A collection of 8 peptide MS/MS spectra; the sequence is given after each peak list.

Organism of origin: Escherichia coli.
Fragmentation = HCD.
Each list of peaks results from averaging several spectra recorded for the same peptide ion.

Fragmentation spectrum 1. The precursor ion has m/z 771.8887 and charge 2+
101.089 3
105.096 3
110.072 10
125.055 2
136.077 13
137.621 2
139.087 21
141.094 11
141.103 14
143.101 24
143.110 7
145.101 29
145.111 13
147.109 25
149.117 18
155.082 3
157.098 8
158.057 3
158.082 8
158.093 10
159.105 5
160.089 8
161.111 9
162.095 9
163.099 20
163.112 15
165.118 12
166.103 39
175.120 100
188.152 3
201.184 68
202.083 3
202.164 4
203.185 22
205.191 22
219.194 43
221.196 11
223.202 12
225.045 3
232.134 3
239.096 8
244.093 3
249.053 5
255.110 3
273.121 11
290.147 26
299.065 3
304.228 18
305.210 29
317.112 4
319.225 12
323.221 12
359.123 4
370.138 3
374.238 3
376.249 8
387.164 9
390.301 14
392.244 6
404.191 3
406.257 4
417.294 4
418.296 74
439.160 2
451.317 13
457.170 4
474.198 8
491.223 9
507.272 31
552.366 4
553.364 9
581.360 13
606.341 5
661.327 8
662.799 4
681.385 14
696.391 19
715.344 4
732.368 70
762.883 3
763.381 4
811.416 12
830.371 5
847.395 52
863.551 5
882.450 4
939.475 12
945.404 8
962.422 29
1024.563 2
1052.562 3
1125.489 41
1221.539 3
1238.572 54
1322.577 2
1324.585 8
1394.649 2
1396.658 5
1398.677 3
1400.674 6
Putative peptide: (+304.21)-LYN(+0.98)DAGISNDR
Reliability: near certain, 99%
Next best: -
Formula: C58[13C]7H103N18[15N]O24; Calculated monoisotopic mass: 1541.7629 Da; Protein match: Transaldolase B (talB, P0A870)
Peak assignments: 175.120 y1; 290.147 y2; 404.191 y3; 491.223 y4; 661.327 y6; 732.368 y7; 847.395 y8; 962.422 y9; 1125.489 y10; 418.296 b1; 581.360 b2; 696.391 b3; 811.416 b4; 882.450 b5; 939.475 b6; 1052.562 b7; 158.093 y1-NH3; 273.121 y2-NH3; 387.164 y3-NH3; 474.198 y4-NH3; 715.344 y7-NH3; 830.371 y8-NH3; 945.404 y9-NH3; 390.301 a1; 553.364 a2; 1024.563 a7; 762.883 precursor-H2O(2+); 763.381 precursor-NH3(2+); 202.083 int. SN; 244.093 int. DAG; 317.112 int. SND; 359.123 int. N(+0.98)DAG; 136.077 Imm-Y; 305.210 intact tag

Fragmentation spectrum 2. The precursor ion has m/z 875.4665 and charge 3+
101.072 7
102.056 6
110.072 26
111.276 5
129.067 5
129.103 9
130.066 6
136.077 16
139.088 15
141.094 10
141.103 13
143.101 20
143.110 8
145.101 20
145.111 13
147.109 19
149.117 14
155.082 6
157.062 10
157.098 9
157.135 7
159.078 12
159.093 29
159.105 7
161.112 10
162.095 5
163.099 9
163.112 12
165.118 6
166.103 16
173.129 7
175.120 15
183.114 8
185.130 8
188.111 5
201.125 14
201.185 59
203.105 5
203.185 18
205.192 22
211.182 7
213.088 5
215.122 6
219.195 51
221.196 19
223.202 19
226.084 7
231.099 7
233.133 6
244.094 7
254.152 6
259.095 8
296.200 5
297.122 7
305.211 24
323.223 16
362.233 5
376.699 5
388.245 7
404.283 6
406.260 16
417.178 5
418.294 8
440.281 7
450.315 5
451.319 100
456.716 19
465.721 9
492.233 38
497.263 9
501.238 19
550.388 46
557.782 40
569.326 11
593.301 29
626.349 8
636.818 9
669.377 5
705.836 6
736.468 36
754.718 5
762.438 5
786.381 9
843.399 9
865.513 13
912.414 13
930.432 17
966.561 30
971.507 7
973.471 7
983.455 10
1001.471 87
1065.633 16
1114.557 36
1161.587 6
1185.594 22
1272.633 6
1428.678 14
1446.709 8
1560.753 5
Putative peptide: (+304.21)-TYGC(+57.02)GSAIASSSLVTEWVK(+304.21)
Reliability: near certain, 99%
Next best: -
Formula: C102[13C]14H186N28[15N]2O36S; Calculated monoisotopic mass: 2623.3777 Da; Protein match: Iron-sulfur cluster assembly scaffold protein IscU (iscU, P0ACD4)
Peak assignments: 451.319 y1; 550.388 y2; 736.468 y3; 865.513 y4; 966.561 y5; 1065.633 y6; 406.260 b1; 569.326 b2; 626.349 b3; 786.381 b4; 843.399 b5; 930.432 b6; 1001.471 b7; 1114.557 b8; 1185.594 b9; 1272.633 b10; 912.414 b6-H2O; 983.455 b7-H2O; 1428.678 b12-H2O; 973.471 a7; 417.178 int. TEW; 102.056 Imm-E; 136.077 Imm-Y; 159.093 Imm-W; 305.211 intact tag

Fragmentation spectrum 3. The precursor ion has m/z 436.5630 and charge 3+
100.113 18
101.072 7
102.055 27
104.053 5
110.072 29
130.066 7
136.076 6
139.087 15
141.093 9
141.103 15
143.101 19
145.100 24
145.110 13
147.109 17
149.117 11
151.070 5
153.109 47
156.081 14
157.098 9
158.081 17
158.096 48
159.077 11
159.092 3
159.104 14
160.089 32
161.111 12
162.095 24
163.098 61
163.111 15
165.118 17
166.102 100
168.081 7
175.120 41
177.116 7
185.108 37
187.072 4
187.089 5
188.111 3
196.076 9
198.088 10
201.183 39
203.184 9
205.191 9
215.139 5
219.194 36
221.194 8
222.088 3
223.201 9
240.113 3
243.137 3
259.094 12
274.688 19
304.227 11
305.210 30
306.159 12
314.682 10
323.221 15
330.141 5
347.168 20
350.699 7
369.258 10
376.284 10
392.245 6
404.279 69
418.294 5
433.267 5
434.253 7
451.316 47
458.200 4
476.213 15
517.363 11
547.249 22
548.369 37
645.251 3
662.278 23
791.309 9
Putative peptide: (+304.21)-VLEN(+0.98)AEGDR
Reliability: near certain, 99%
Next best: -
Formula: C47[13C]7H90N15[15N]O21; Calculated monoisotopic mass: 1306.6672 Da; Protein match: Chaperone protein DnaK (dnaK, P0A6Y8)
Peak assignments: 175.120 y1; 347.168 y3; 476.213 y4; 547.249 y5; 662.278 y6; 791.309 y7; 404.279 b1; 517.363 b2; 158.096 y1-NH3; 330.141 y3-NH3; 458.200 y4-H2O; 645.251 y6-NH3; 376.284 a1; 102.055 Imm-E; 305.210 intact tag

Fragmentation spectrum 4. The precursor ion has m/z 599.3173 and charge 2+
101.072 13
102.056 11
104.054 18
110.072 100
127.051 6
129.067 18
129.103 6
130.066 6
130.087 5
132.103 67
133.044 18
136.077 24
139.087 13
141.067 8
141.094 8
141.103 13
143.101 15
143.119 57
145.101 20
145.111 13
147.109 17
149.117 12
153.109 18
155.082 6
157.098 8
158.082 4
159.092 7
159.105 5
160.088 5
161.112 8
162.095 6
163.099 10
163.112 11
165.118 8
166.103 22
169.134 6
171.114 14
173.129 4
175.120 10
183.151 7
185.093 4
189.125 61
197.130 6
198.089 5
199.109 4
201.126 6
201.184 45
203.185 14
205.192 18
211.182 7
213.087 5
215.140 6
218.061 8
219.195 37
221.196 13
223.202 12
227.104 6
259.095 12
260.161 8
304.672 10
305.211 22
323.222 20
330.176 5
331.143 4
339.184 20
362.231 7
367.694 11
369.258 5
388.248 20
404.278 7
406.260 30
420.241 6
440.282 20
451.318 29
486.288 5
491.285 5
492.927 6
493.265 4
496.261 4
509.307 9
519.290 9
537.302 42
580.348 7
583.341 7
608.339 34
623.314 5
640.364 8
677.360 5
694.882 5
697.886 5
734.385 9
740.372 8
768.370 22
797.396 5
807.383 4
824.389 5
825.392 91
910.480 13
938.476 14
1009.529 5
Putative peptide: (+304.21)-TMAC(+57.02)GIAGL
Reliability: near certain, 99%
Next best: -
Formula: C43[13C]7H88N13[15N]O15S2; Calculated monoisotopic mass: 1196.6200 Da
Peak assignments: 132.103 y1; 189.125 y2; 260.161 y3; 406.260 b1; 537.302 b2; 608.339 b3; 768.370 b4; 825.392 b5; 938.476 b6; 171.114 y2-H2O; 519.290 b2-H2O; 807.383 b5-H2O; 509.307 a2; 580.348 a3; 740.372 a4; 797.396 a5; 910.480 a6; 331.143 int. C(+57.02)GI; 104.054 Imm-M; 133.044 Imm-C(cam); 305.211 intact tag

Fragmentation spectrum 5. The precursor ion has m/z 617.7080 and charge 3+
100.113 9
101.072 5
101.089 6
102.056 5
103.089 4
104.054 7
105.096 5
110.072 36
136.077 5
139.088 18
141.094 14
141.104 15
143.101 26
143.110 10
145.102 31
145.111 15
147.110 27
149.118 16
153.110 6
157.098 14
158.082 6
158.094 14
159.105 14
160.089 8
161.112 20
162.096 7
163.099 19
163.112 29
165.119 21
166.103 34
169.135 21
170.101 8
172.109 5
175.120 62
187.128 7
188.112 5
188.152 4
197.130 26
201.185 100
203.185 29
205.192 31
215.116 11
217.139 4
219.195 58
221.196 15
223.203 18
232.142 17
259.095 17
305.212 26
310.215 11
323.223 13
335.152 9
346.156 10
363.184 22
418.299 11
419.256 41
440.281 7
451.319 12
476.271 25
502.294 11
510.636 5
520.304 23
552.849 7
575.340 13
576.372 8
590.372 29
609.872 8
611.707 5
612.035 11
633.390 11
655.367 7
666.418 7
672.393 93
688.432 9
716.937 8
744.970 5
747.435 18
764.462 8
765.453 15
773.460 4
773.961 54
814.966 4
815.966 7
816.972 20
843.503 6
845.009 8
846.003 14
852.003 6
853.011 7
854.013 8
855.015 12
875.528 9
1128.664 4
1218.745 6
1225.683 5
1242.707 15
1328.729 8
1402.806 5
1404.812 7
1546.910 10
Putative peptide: (+304.21)-NTLNK(+304.21)PVIMGR
Reliability: near certain, 99%
Next best: -
Formula: C67[13C]14H143N23[15N]2O21S; Calculated monoisotopic mass: 1850.1021 Da; Protein match: Dihydrofolate reductase (folA, P0ABQ4)
Peak assignments: 175.120 y1; 232.142 y2; 363.184 y3; 476.271 y4; 575.340 y5; 672.393 y6; 552.849 y7(2+); 1218.745 y8; 609.872 y8(2+); 666.418 y9(2+); 716.937 y10(2+); 419.256 b1; 520.304 b2; 633.390 b3; 747.435 b4; 590.372 b5(2+); 688.432 b7(2+); 744.970 b8(2+); 158.094 y1-NH3; 215.116 y2-NH3; 346.156 y3-NH3; 655.367 y6-NH3; 502.294 b2-H2O; 611.707 precursor-H2O(3+); 612.035 precursor-NH3(3+); 310.215 int. PVI; 104.054 Imm-M; 305.212 intact tag

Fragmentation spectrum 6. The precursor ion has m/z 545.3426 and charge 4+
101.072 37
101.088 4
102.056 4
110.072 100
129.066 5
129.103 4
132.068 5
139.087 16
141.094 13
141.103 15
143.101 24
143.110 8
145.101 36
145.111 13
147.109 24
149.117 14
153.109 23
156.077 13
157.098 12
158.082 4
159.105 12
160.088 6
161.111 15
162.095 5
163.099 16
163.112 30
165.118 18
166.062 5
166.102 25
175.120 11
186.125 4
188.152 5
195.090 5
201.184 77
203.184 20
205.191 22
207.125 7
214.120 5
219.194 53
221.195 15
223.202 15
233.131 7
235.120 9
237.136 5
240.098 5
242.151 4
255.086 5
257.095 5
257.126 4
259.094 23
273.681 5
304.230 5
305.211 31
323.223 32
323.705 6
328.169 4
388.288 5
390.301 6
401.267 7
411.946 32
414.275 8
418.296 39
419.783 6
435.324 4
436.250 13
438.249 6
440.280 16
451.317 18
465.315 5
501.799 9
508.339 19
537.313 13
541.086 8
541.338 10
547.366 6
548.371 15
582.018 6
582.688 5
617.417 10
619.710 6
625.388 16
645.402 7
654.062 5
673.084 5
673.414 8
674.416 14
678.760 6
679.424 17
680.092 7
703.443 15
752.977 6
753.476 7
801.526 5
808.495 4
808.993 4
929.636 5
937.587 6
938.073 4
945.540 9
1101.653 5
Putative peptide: (+304.21)-LQQVGDK(+304.21)PRPK(+304.21)
Reliability: very likely, 90%
Next best: -
Formula: C76[13C]21H168N27[15N]3O25; Calculated monoisotopic mass: 2177.3412 Da; Protein match: Transcription termination/antitermination protein NusG (nusG, P0AFG0)
Peak assignments: 451.317 y1; 548.371 y2; 801.526 y4; 401.267 y4(2+); 617.417 y5(2+); 411.946 y5(3+); 703.443 y7(2+); 752.977 y8(2+); 418.296 b1; 674.416 b3; 945.540 b6; 808.495 y9-NH3(2+); 390.301 a1; 541.086 precursor-NH3(4+); 101.072 Imm-Q; 305.211 intact tag; 541.338 precursor-NH3(4+) iso1; 753.476 y8(2+) iso1; 808.993 y9-NH3(2+) iso1

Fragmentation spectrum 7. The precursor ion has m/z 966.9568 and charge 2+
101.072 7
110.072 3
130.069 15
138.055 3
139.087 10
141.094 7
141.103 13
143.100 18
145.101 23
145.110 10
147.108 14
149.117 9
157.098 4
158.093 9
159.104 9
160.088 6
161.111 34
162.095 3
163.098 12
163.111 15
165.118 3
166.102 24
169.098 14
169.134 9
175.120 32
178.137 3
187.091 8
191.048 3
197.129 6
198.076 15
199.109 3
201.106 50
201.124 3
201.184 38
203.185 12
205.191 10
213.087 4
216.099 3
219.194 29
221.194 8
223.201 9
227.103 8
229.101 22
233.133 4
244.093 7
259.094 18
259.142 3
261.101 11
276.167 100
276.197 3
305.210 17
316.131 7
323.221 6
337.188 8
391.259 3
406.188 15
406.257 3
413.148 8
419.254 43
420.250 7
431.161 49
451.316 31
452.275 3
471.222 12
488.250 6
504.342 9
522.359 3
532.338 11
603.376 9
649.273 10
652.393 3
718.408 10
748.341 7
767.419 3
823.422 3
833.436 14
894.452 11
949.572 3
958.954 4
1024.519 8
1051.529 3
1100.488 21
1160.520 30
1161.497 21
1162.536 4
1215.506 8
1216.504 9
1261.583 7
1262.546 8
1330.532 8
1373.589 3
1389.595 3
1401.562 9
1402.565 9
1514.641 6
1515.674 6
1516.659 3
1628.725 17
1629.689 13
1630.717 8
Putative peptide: (+304.21)-NLADDFAFC(+57.02)SPDTR
Reliability: near certain, 99%
Next best: -
Formula: C76[13C]7H125N22[15N]O28S; Calculated monoisotopic mass: 1931.8990 Da; Protein match: HTH-type transcriptional regulator GadW (gadW, P63201)
Peak assignments: 175.120 y1; 276.167 y2; 488.250 y4; 1100.488 y9; 1215.506 y10; 1330.532 y11; 1401.562 y12; 1514.641 y13; 419.254 b1; 532.338 b2; 603.376 b3; 718.408 b4; 833.436 b5; 1051.529 b7; 158.093 y1-NH3; 259.142 y2-NH3; 471.222 y4-NH3; 391.259 a1; 504.342 a2; 305.210 intact tag; 420.250 b1 iso1; 1216.504 y10 iso1; 1402.565 y12 iso1

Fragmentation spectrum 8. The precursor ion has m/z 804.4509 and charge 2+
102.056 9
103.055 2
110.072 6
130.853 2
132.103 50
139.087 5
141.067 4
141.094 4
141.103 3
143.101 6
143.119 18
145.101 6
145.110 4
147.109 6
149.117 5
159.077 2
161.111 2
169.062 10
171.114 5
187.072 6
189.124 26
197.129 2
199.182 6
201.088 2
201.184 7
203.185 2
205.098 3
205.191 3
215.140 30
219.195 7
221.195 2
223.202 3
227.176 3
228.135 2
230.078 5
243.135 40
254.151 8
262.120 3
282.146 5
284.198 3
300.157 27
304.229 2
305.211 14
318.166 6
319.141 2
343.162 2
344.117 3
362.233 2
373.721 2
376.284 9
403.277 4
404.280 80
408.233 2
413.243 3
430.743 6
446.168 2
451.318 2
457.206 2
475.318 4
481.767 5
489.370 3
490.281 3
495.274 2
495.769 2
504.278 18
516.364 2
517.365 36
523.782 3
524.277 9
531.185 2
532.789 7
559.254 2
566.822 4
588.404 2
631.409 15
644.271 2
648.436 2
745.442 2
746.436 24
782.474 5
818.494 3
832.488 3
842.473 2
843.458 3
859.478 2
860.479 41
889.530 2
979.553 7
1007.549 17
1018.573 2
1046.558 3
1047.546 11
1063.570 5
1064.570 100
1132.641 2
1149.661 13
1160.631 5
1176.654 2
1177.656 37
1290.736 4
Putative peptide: (+304.21)-VINDNFGIIEGL
Reliability: near certain, 99%
Next best: -
Formula: C66[13C]7H118N17[15N]O22; Calculated monoisotopic mass: 1606.8873 Da; Protein match: Glyceraldehyde-3-phosphate dehydrogenase A (gapA, P0A9B2)
Peak assignments: 132.103 y1; 189.124 y2; 318.166 y3; 404.280 b1; 517.365 b2; 631.409 b3; 746.436 b4; 860.479 b5; 1007.549 b6; 1064.570 b7; 1177.656 b8; 1290.736 b9; 171.114 y2-H2O; 300.157 y3-H2O; 413.243 y4-H2O; 842.473 b5-H2O; 843.458 b5-NH3; 1046.558 b7-H2O; 1047.546 b7-NH3; 1160.631 b8-NH3; 376.284 a1; 489.370 a2; 832.488 a5; 979.553 a6; 1149.661 a8; 159.077 int. EG-CO; 169.062 int. EG-H2O; 187.072 int. EG; 199.182 int. II-CO; 205.098 int. FG; 215.140 int. IE-CO; 227.176 int. II; 228.135 int. IN; 230.078 int. ND; 243.135 int. IE; 262.120 int. NF; 284.198 int. GII; 319.141 int. NFG; 343.162 int. IND; 344.117 int. NDN; 457.206 int. INDN; 102.056 Imm-E; 305.211 intact tag